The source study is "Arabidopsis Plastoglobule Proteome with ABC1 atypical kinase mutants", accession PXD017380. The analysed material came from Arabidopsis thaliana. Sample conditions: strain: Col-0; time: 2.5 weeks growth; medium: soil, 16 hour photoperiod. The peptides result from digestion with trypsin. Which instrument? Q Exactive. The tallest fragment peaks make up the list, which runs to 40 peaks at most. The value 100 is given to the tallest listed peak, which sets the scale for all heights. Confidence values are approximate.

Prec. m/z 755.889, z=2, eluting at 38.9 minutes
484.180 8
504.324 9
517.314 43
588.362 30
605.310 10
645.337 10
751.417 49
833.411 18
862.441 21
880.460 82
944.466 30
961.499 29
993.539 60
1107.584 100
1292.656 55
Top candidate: AFGQNLEYAWLAK
Assignment confidence: 0.99
Calculated mass: 1509.7616 Da | Observed mass: 1509.763 Da | Residues whose order the peaks leave open: A1-F2, G3-Q4, Y8-A9, W10-K13
Peak annotations:
484.180 8 ?
504.324 9 ?
517.314 43 y4
588.362 30 ?
605.310 10 ?
645.337 10 ?
751.417 49 y6
833.411 18 ?
862.441 21 y7-H2O
880.460 82 y7
944.466 30 ?
961.499 29 ?
993.539 60 y8
1107.584 100 y9
1292.656 55 y11